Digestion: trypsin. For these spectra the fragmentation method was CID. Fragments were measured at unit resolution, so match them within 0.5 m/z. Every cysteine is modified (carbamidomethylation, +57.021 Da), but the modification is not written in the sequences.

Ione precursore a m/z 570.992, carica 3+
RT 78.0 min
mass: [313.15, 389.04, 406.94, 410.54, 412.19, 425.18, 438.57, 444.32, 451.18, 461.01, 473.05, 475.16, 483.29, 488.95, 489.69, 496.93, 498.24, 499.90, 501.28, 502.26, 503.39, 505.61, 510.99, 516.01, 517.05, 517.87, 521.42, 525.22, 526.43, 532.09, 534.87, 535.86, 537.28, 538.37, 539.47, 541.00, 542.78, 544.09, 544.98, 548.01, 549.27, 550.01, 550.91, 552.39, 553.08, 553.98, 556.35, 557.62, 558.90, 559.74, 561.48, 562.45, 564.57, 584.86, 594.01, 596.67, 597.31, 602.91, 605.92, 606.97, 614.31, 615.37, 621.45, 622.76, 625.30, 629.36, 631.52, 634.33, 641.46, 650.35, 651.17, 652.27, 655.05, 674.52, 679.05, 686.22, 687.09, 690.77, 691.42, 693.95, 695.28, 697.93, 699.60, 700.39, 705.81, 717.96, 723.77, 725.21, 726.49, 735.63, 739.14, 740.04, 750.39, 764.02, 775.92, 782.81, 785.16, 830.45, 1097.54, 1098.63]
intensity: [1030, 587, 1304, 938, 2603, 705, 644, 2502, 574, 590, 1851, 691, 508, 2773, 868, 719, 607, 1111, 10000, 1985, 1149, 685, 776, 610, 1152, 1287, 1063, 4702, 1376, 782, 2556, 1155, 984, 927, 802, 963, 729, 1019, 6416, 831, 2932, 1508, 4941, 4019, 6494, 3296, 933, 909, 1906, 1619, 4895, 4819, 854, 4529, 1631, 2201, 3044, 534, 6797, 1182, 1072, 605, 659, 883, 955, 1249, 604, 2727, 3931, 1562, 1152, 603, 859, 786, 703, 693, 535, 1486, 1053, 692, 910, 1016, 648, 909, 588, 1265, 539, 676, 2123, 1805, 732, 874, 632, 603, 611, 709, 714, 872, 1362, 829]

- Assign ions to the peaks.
  444.32 → y4+
501.28 → y5+ +G
614.31 → y6+ +L
830.45 → y8+ +DT
451.18 → y9++ +A
594.01 → y12++ +GDL
650.35 → y13++ +L
735.63 → y15++ +AV
785.16 → y16++ +V
313.15 → b4+
412.19 → b5+ +V
525.22 → b6+ +L
1097.54 → b12+
549.27 → b12++
605.92 → b13++ +L
634.33 → b14++ +G
483.29 → y5-H2O+
502.26 → y5+ isotope
1098.63 → b12+ isotope

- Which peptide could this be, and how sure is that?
  AAVAVLGDLADTLGPISK, probability 0.99

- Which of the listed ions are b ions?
  b4, b5, b6, b12, b13 and b14.

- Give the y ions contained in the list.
  y4, y5, y6, y8, y9, y12, y13, y15 and y16.

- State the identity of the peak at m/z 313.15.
  The signal at m/z 313.15 corresponds to b4+, namely the first 4 residues (AAVA), charge 1+.

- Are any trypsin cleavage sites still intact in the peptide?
  No site was missed.